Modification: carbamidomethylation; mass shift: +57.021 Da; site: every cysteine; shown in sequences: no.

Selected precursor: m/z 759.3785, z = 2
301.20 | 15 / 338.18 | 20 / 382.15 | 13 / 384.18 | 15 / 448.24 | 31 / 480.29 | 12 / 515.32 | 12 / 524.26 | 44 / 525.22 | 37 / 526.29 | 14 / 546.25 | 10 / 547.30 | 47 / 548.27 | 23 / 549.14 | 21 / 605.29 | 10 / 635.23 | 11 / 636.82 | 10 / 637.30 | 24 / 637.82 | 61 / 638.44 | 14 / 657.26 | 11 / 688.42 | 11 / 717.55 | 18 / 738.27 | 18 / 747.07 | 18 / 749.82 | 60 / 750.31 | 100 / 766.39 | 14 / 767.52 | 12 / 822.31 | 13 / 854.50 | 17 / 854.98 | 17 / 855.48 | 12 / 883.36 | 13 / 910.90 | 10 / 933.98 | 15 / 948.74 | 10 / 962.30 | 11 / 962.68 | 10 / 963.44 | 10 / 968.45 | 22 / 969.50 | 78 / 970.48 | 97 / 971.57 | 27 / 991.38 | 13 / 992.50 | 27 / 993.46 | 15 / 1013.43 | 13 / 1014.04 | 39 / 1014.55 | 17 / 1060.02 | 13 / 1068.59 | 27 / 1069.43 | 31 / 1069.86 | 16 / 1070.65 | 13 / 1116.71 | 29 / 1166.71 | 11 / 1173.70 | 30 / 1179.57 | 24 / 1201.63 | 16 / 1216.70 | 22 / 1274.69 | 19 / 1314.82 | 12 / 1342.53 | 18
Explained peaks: 750.31 p-H2O++ | 637.82 y13++ | 547.30 y5 | 448.24 y4 | 1173.70 y12 | 1116.71 y11 | 548.27 y5 iso1 | 1274.69 y13 | 717.55 y7 | 1201.63 b12 | 384.18 b4-H2O | 1314.82 b13
Assignment: GWTGPACAGLVMLGK, probability 99%
Formula: C67H108N18O18S2; Error: -7.0 ppm; Bond coverage: 8 of 14; Residues the ladder does not order: G1-W2, P5-A8, G9-L10, G14-K15

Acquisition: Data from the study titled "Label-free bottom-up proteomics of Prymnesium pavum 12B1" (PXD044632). Sample origin: Prymnesium parvum. Digested with trypsin. The instrument in this experiment was Orbitrap Fusion; ions were fragmented by CID. Low-resolution MS/MS; allow 0.5 m/z on fragment masses.